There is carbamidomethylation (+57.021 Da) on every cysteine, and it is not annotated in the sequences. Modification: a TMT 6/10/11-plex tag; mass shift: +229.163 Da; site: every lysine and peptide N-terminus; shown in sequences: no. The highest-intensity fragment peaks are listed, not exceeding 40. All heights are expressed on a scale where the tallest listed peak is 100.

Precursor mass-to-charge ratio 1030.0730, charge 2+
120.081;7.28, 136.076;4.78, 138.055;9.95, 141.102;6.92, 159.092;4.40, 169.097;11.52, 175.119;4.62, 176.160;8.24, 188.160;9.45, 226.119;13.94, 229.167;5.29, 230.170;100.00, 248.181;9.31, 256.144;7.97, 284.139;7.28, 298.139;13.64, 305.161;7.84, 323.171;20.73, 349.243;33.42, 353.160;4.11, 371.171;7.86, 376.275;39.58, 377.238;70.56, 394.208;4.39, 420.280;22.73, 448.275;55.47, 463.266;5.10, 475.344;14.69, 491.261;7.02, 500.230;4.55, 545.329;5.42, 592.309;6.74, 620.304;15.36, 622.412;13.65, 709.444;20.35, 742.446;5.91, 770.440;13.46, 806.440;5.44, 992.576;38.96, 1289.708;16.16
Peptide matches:
1. FAPPQPAEPWSFVK	99%
PTMs: only the fixed ones
Theoretical neutral mass: 2058.1344 Da
Mass error: -1.4 ppm
Intensity explained: 89%
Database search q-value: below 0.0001
Precursor neutral mass: 2058.131 Da
Order taken from the database: P4-Q5, P6-E8, P9-W10
Peak labels:
120.081;7.28 (imm F), 136.076;4.78 (?), 138.055;9.95 (?), 141.102;6.92 (internal AP-CO), 159.092;4.40 (imm W), 169.097;11.52 (internal AP), 175.119;4.62 (?), 176.160;8.24 (?), 188.160;9.45 (?), 226.119;13.94 (internal PQ), 229.167;5.29 (?), 230.170;100.00 (intact tag), 248.181;9.31 (?), 256.144;7.97 (internal PW-CO), 284.139;7.28 (internal PW), 298.139;13.64 (internal PAE), 305.161;7.84 (?), 323.171;20.73 (internal PPQ), 349.243;33.42 (a1), 353.160;4.11 (internal PWS-H2O), 371.171;7.86 (internal PWS), 376.275;39.58 (y1), 377.238;70.56 (b1), 394.208;4.39 (internal APPQ), 420.280;22.73 (a2), 448.275;55.47 (b2), 463.266;5.10 (?), 475.344;14.69 (y2), 491.261;7.02 (internal PPQPA), 500.230;4.55 (?), 545.329;5.42 (b3), 592.309;6.74 (?), 620.304;15.36 (internal PPQPAE), 622.412;13.65 (y3), 709.444;20.35 (y4), 742.446;5.91 (a5), 770.440;13.46 (b5), 806.440;5.44 (y12²⁺), 992.576;38.96 (y6), 1289.708;16.16 (y9)

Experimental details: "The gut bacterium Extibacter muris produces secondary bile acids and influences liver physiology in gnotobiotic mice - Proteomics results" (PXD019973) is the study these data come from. organism=Mus musculus. Experimental condition: material: liver. Digestion protease: trypsin. Which instrument? Q Exactive HF.